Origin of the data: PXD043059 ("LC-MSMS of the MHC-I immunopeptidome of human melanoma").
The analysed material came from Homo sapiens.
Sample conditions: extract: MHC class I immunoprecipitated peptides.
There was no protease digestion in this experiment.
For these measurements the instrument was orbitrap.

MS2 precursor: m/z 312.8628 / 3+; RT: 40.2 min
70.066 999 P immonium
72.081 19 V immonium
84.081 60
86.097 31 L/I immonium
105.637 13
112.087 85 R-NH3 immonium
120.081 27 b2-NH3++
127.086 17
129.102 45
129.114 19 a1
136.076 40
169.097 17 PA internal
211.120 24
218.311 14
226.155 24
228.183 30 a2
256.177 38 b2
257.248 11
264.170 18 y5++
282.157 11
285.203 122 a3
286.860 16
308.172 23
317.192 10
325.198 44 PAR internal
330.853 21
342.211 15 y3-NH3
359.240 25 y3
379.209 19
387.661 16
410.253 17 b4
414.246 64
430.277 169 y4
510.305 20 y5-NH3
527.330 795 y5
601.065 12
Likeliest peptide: RVGPPARAL (0.98)
PTMs: none
Precursor mass error: +0.1 ppm
Share of listed intensity explained: 85%
Bond coverage: 4 of 8
Protein: (E2-independent) E3 ubiquitin-conjugating enzyme FATS (C10orf90, Q96M02)
Residues: 146-154
Species: Homo sapiens